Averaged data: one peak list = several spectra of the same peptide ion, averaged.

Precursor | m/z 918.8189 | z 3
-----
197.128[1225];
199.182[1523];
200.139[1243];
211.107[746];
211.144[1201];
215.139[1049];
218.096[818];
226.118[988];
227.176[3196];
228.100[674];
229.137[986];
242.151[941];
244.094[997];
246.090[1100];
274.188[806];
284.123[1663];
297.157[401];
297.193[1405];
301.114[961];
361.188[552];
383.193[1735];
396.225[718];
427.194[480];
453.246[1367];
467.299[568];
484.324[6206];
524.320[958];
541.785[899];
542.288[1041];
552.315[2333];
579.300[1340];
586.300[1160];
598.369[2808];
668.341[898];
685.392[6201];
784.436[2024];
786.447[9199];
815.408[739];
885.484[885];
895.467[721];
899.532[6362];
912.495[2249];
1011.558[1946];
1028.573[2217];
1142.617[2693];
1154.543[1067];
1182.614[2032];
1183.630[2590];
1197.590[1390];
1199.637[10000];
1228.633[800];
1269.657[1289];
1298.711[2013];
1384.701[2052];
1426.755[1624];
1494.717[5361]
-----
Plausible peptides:
1) AGVPAGVFN(+0.98)VVTGSAGAVGNELTSNPLVR [99%]
Mods: deamidation on N9; Explained intensity: 57%; Bond coverage: 13 of 28; Protein match: Succinate-semialdehyde dehydrogenase [NADP(+)] GabD (gabD, P25526); Species: Escherichia coli; Order not shown by the fragments: A1-A5, F8-A15, G16-A17, T23-S24, P26-L27, V28-R29
Peaks accounted for: 1199.637 is y11, 786.447 is y7, 899.532 is y8, 484.324 is y4, 598.369 is y5, 1142.617 is y10, 1183.630 is y11-NH3 13C, 552.315 is b7, 1028.573 is y9, 1182.614 is y11-NH3, 1298.711 is y12, 1426.755 is y14, 453.246 is b6, 200.139 is a3, 197.128 is int. VP, 211.144 is int. PL, 215.139 is int. LT, 244.094 is int. NE, 226.118 is int. PAG, 301.114 is int. GNE, 524.320 is a7, 274.188 is y2, 895.467 is b10-H2O, 396.225 is b5, 467.299 is y4-NH3

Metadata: The analysed material came from Escherichia coli. Ion dissociation was performed by HCD.